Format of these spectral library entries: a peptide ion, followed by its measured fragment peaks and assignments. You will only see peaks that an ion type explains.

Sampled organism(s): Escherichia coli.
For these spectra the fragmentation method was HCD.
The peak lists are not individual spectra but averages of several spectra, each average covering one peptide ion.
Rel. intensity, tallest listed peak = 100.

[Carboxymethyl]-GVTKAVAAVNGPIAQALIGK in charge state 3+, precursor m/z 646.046
(1026.557,25) [b11]
(969.536,11) [b10]
(967.594,23) [y10]
(910.573,34) [y9]
(813.524,26) [y8]
(700.435,100) [y7]
(667.378,12) [b7-H2O]
(629.398,32) [y6]
(612.373,15) [y6-NH3]
(596.345,10) [b6-H2O]
(594.362,11) [internal-PIAQAL]
(501.340,23) [y5]
(481.281,9) [internal-PIAQA]
(455.789,46) [y9++]
(430.303,15) [y4]
(410.240,9) [internal-PIAQ]
(384.225,17) [internal-IAQA]
(317.218,35) [y3]
(313.187,16) [internal-IAQ]
(271.139,16) [internal-VNG]
(268.165,11) [internal-GPI]
(242.149,8) [internal-AVA]
(215.103,10) [b2]
(204.134,66) [y2]
(187.107,13) [a2]
(186.123,36) [y2-H2O]
(147.113,17) [y1]
Match confidence: secure, 99%

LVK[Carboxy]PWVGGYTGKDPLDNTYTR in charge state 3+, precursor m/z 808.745
(1657.782,6) [y15]
(1380.678,8) [y12]
(1279.636,13) [y11]
(1094.509,29) [y9]
(1020.496,98) [y18++]
(1011.988,8) [y18-NH3++]
(979.484,100) [y8]
(971.964,12) [y17++]
(882.431,8) [y7]
(878.930,20) [y16++]
(829.394,19) [y15++]
(769.346,13) [y6]
(680.669,6) [y18+++]
(660.315,8) [internal-PWVGGY]
(654.320,31) [y5]
(490.246,17) [y8++]
(383.207,15) [internal-PWV]
(213.159,7) [b2]
(185.165,13) [a2]
(175.119,19) [y1]
(159.091,10) [imm. W]
(136.076,19) [imm. Y]
Match confidence: secure, 99%

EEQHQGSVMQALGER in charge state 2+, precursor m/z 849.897
(1312.647,17) [y12]
(1175.585,71) [y11]
(1158.566,17) [y11-NH3]
(1157.581,8) [y11-H2O]
(1047.526,100) [y10]
(1029.506,11) [y10-H2O]
(990.509,17) [y9]
(903.474,20) [y8]
(840.892,49) [p-H2O++]
(804.406,36) [y7]
(712.345,22) [y13-NH3++]
(711.851,11) [y13-H2O++]
(673.367,12) [y6]
(656.826,40) [y12++]
(652.265,19) [b5]
(635.256,8) [b5-H2O iso1]
(634.263,11) [b5-H2O]
(545.305,14) [y5]
(524.213,25) [b4]
(506.204,11) [b4-H2O]
(496.214,13) [a4]
(474.269,12) [y4]
(387.152,9) [b3]
(361.184,17) [y3]
(186.087,12) [internal-QG]
(175.120,38) [y1]
(171.113,11) [internal-LG]
(143.118,7) [internal-LG-CO]
Match confidence: secure, 99%

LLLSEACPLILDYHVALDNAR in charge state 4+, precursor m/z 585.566
(1287.654,17) [y11 iso1]
(1286.658,14) [y11]
(1173.561,21) [y10]
(1058.540,8) [y9]
(895.478,29) [y8]
(805.445,19) [y14++]
(758.413,76) [y7]
(756.909,6) [y13++]
(741.395,8) [y7-NH3]
(700.370,44) [y12++]
(659.347,100) [y6]
(643.828,50) [y11++]
(588.301,23) [y5]
(587.289,18) [y10++]
(571.292,6) [y5-NH3]
(552.339,6) [internal-PLILD]
(529.774,32) [y9++]
(529.244,14) [internal-LDYH]
(475.231,14) [y4]
(448.239,28) [y8++]
(416.158,7) [internal-DYH]
(401.207,8) [internal-LSEA]
(360.199,29) [y3]
(324.228,8) [internal-PLI]
(301.131,8) [internal-YH]
(288.117,6) [internal-SEA]
(246.156,7) [y2]
(229.118,7) [internal-LD]
(217.082,17) [internal-SE]
(211.145,32) [internal-PL]
(201.124,19) [internal-LS]
(199.181,73) [a2]
(183.149,39) [internal-PL-CO]
(183.113,7) [internal-LS-H2O]
(175.119,22) [y1]
(173.129,15) [internal-LS-CO]
(171.113,6) [internal-VA]
Match confidence: secure, 99%